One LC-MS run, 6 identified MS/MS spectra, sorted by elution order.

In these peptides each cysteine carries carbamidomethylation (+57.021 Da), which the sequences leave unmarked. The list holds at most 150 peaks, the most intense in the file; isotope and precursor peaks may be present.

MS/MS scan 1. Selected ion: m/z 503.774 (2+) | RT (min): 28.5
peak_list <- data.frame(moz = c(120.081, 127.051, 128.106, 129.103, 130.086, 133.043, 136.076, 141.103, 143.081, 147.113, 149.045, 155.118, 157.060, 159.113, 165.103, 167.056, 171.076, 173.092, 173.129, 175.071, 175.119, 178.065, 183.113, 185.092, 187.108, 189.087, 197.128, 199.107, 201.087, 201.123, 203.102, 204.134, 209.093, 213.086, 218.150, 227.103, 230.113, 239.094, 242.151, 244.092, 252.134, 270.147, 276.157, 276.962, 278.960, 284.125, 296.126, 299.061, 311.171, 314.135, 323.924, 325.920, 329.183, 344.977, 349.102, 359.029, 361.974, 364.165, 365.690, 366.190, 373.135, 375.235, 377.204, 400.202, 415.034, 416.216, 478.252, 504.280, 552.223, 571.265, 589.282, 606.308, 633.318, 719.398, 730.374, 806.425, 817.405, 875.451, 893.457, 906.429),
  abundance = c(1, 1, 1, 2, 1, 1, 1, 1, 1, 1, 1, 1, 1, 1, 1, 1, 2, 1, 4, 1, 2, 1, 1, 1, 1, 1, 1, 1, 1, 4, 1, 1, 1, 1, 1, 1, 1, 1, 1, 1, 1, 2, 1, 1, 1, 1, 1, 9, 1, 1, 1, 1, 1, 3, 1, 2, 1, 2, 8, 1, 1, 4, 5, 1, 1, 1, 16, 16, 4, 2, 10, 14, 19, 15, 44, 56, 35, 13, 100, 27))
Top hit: ISSLQTTEK (99%)
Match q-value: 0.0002
Identified fragments:
147.113  y(1)
276.157  y(2)
377.204  y(3)
478.252  y(4)
606.308  y(5)
719.398  y(6)
806.425  y(7)
893.457  y(8)
201.123  b(2)
129.103  y(1)-H2O
130.086  y(1)-NH3
589.282  y(5)-NH3
875.451  y(8)-H2O
183.113  b(2)-H2O
270.147  b(3)-H2O
173.129  a(2)
157.060  int SS-H2O
175.071  int SS
185.092  int TT-H2O
203.102  int TT
230.113  int QT
242.151  int LQ
311.171  int SLQ-H2O
329.183  int SLQ
416.216  int SSLQ

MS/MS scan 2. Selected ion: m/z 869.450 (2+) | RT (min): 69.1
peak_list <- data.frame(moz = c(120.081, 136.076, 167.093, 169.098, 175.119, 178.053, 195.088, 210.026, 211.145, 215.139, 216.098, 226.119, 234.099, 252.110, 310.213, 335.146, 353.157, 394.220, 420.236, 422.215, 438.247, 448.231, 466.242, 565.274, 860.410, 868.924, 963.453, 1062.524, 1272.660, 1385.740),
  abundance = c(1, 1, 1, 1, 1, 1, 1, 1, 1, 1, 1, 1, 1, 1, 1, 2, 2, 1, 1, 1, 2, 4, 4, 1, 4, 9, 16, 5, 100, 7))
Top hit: HGGTIPIVPTAEFQDR (90%)
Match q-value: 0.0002
Identified fragments:
175.119  y(1)
565.274  y(4)
963.453  y(8)
1062.524  y(9)
1272.660  y(11)
1385.740  y(12)
195.088  b(2)
252.110  b(3)
353.157  b(4)
466.242  b(5)
234.099  b(3)-H2O
335.146  b(4)-H2O
448.231  b(5)-H2O
167.093  a(2)
438.247  a(5)
211.145  int IP
215.139  int TI
216.098  int GGT
310.213  int PIV
120.081  imm F

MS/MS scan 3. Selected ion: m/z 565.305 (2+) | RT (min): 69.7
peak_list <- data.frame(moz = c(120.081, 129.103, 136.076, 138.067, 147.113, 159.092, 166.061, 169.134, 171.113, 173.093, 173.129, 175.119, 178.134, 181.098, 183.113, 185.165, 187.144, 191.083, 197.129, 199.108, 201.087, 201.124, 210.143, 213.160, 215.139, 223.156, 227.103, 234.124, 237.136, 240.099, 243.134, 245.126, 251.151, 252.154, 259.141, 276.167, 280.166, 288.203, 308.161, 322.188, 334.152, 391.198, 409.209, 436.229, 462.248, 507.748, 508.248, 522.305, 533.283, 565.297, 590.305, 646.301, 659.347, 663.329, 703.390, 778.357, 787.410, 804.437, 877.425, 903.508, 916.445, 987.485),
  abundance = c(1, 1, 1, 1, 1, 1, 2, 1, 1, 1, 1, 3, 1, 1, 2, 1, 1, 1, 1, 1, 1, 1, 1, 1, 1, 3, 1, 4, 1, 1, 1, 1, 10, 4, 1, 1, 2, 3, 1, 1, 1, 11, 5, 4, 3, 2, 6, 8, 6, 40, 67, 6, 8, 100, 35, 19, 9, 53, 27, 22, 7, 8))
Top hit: EPVTLGAWTR (99%)
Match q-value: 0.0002
Identified fragments:
175.119  y(1)
276.167  y(2)
462.248  y(3)
533.283  y(4)
590.305  y(5)
703.390  y(6)
804.437  y(7)
903.508  y(8)
227.103  b(2)
259.141  y(2)-NH3
787.410  y(7)-NH3
308.161  b(3)-H2O
409.209  b(4)-H2O
199.108  a(2)
169.134  int PV-CO
171.113  int LG
173.129  int VT-CO
183.113  int VT-H2O
187.144  int TL-CO
197.129  int PV
201.124  int VT
215.139  int TL
159.092  imm W

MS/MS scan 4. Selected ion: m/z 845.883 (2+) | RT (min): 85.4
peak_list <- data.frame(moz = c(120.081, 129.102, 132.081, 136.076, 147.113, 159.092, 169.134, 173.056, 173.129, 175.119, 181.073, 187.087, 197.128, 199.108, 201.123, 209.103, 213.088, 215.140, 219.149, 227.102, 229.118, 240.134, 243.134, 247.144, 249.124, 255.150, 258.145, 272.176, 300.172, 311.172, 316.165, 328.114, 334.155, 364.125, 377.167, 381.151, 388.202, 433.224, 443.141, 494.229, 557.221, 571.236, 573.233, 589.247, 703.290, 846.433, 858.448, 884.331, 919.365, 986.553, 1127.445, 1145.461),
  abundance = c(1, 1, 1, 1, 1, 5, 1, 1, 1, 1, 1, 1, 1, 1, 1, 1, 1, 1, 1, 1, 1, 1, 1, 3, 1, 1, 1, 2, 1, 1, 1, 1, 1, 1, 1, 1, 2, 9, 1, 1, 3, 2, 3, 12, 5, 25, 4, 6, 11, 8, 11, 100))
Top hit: VFWIPESENPDDDK (90%)
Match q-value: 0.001
Identified fragments:
147.113  y(1)
377.167  y(3)
589.247  y(5)
703.290  y(6)
919.365  y(8)
1145.461  y(10)
573.233  y(10)^2
247.144  b(2)
433.224  b(3)
129.102  y(1)-H2O
571.236  y(5)-H2O
1127.445  y(10)-H2O
219.149  a(2)
199.108  int PE-CO
213.088  int PD
227.102  int PE
272.176  int WI-CO
300.172  int WI
328.114  int PDD
334.155  int FW
443.141  int PDDD
557.221  int PESEN
120.081  imm F
159.092  imm W

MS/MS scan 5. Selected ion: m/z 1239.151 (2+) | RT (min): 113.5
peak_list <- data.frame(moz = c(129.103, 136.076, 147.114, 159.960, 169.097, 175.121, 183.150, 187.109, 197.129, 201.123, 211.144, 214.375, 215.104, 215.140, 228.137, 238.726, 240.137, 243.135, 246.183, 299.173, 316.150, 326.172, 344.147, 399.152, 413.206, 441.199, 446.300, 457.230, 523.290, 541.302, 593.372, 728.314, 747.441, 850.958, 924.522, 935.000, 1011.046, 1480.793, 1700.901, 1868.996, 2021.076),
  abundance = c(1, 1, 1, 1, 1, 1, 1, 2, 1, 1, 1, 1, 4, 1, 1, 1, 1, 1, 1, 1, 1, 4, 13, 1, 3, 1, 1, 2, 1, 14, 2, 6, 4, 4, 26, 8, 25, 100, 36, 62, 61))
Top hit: DVEIPLDSKPVSSWPAYFSIVK (90%)
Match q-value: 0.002
Identified fragments:
147.114  y(1)
246.183  y(2)
446.300  y(4)
593.372  y(5)
924.522  y(8)
1480.793  y(13)
2021.076  y(18)
1011.046  y(18)^2
215.104  b(2)
344.147  b(3)
457.230  b(4)
129.103  y(1)-H2O
187.109  a(2)
316.150  a(3)
169.097  int PA
183.150  int IP-CO
197.129  int PV
201.123  int SI
211.144  int IP
215.140  int EI-CO
243.135  int EI
326.172  int PLD
413.206  int PLDS
541.302  int PLDSK
136.076  imm Y

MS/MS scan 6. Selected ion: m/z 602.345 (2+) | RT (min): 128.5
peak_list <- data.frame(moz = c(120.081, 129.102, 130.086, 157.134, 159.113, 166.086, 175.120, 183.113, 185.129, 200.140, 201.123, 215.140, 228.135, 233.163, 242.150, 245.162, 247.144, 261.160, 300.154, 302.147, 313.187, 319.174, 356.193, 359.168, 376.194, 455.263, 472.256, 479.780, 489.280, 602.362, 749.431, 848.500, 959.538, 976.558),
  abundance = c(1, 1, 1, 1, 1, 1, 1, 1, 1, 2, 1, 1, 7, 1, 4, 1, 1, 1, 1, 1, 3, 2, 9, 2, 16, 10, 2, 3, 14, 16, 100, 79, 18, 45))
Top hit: LNGAVIKGFER (90%)
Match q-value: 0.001
Identified fragments:
175.120  y(1)
749.431  y(6)
848.500  y(7)
976.558  y(9)
228.135  b(2)
356.193  b(4)
455.263  b(5)
959.538  y(9)-NH3
479.780  y(9)-H2O^2
200.140  a(2)
120.081  imm F

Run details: The sample under study is from Homo sapiens. The sample: clinical group: ovarian cancer metastasis; extract: ECM enrichment, urea solubilization, trypsin digest. Cleavage enzyme: trypsin. Run on Q Exactive.